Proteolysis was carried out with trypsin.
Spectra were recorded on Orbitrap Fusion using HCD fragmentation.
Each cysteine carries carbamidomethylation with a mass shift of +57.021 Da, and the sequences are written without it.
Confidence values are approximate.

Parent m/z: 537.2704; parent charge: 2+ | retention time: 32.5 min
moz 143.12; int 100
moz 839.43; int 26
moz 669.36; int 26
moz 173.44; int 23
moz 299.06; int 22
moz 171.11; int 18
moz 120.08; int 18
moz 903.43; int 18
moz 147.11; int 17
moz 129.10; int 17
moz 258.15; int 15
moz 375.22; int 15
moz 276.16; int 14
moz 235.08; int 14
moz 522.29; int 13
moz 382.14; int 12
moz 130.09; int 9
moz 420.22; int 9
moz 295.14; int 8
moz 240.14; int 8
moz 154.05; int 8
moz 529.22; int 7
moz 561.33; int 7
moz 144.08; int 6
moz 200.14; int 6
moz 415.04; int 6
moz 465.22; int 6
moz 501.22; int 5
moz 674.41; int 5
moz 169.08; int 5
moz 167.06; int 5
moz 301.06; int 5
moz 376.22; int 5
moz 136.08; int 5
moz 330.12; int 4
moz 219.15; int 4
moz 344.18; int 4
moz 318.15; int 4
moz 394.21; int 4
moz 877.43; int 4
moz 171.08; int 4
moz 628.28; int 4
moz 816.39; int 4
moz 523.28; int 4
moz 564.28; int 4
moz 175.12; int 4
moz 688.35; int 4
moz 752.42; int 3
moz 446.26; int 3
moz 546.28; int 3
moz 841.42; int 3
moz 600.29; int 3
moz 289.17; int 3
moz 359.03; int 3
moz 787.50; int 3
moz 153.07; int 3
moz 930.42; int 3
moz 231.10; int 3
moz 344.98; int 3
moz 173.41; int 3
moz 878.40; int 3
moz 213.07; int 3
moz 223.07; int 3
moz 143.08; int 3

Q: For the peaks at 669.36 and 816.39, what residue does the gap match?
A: Taking the difference yields 147.03, in agreement with methionine (M) with oxidation, residue mass 147.04.

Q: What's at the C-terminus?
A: K, that is, lysine.

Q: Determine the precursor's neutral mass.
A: 1072.526 Da, from (m/z − 1.00728) × 2.

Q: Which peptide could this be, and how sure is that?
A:
1. GISM[+15.9949]FFVEK, very high, 99%

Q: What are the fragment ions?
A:
120.08 immonium F
129.10 y1-H2O
130.09 y1-NH3
143.12 a2
147.11 y1
171.11 b2
235.08 internal SM[+15.9949]
240.14 b3-H2O
258.15 b3
276.16 y2
295.14 internal FF
375.22 y3
382.14 internal SM[+15.9949]F
394.21 internal FFV
522.29 y4
669.36 y5
816.39 y6
839.43 y7-CH4SO
903.43 y7

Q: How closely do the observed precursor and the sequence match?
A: Referenced to the computed m/z of 537.2704, the error is -0.1 ppm.

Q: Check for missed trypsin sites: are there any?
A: Count: 0.

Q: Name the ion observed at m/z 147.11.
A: The signal at m/z 147.11 corresponds to y1, namely the last residue (K), charge 1+.

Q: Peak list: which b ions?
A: b2 and b3.